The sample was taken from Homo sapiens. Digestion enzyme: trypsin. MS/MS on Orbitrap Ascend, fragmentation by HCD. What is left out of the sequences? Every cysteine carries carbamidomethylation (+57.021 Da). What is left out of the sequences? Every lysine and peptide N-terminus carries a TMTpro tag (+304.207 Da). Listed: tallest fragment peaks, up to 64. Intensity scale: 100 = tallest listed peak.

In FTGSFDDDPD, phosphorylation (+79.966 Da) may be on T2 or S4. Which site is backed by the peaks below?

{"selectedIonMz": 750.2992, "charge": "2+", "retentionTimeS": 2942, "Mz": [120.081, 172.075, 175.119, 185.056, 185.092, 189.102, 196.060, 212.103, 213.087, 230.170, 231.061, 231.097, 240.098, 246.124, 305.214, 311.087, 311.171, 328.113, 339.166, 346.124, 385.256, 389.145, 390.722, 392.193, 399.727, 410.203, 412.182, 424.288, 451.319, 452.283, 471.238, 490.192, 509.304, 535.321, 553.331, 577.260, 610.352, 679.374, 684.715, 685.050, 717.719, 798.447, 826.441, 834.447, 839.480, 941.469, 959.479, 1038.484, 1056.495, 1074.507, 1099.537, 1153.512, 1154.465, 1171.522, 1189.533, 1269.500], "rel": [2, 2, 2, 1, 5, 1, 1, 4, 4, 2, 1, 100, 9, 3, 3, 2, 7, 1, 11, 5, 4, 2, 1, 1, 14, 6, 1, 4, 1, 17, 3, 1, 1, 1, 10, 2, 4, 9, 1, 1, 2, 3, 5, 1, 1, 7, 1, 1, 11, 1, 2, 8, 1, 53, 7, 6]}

S4 is the site: FTGS(+79.97)FDDDPD. With the modification on S4 there is a fit to b2 at 553.331 and b3 at 610.352; with it on T2 there is not.

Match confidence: confident
Fragment matches:
  120.08 Imm-F
  213.09 y2-H2O
  231.06 internal-DD
  231.10 y2
  305.21 tag ion
  328.11 y3-H2O
  346.12 y3
  424.29 a1
  452.28 b1
  535.32 b2-H2O
  553.33 b2
  610.35 b3
  679.37 b4-H3PO4
  826.44 b5-H3PO4
  941.47 b6-H3PO4
  1056.50 b7-H3PO4
  1154.47 b7
  1171.52 b8-H3PO4
  1269.50 b8